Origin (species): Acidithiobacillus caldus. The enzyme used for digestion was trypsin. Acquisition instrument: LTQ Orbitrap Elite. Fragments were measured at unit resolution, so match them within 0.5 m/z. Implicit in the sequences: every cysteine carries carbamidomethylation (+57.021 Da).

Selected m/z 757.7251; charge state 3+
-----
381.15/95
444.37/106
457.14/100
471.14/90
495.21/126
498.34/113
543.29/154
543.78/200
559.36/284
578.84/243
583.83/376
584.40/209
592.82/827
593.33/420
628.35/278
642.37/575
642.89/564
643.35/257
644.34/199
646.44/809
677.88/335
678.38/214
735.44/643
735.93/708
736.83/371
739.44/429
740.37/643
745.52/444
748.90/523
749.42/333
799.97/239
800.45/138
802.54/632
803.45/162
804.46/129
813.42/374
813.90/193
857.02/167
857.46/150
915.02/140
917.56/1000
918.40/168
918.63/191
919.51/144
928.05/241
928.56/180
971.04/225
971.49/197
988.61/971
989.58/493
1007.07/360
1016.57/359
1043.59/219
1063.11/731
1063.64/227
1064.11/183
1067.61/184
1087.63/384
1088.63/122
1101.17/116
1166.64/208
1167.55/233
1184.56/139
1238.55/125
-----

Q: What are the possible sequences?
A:
1. EGDDWRIVNVVADGVSDLALK (99%)

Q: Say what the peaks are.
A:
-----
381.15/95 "?"
444.37/106 "y4+"
457.14/100 "?"
471.14/90 "?"
495.21/126 "?"
498.34/113 "?"
543.29/154 "b9++"
543.78/200 "?"
559.36/284 "y5+"
578.84/243 "?"
583.83/376 "?"
584.40/209 "?"
592.82/827 "b10++"
593.33/420 "?"
628.35/278 "?"
642.37/575 "b11++"
642.89/564 "?"
643.35/257 "?"
644.34/199 "?"
646.44/809 "y6+"
677.88/335 "b12++"
678.38/214 "?"
735.44/643 "b13++"
735.93/708 "?"
736.83/371 "?"
739.44/429 "?"
740.37/643 "?"
745.52/444 "y7+"
748.90/523 "?"
749.42/333 "?"
799.97/239 "?"
800.45/138 "?"
802.54/632 "y8+"
803.45/162 "y8+ isotope"
804.46/129 "?"
813.42/374 "b15++"
813.90/193 "?"
857.02/167 "b16++"
857.46/150 "?"
915.02/140 "?"
917.56/1000 "y9+"
918.40/168 "y9+ isotope"
918.63/191 "?"
919.51/144 "?"
928.05/241 "y17++"
928.56/180 "?"
971.04/225 "b18++"
971.49/197 "b8+"
988.61/971 "y10+"
989.58/493 "y10+ isotope"
1007.07/360 "?"
1016.57/359 "?"
1043.59/219 "?"
1063.11/731 "b20++"
1063.64/227 "?"
1064.11/183 "?"
1067.61/184 "b9-H2O+"
1087.63/384 "y11+"
1088.63/122 "y11+ isotope"
1101.17/116 "?"
1166.64/208 "b10-H2O+"
1167.55/233 "?"
1184.56/139 "b10+"
1238.55/125 "?"
-----

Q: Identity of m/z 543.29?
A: The ion at m/z 543.29 is b9++, corresponding to the first 9 residues (EGDDWRIVN), charge 2+.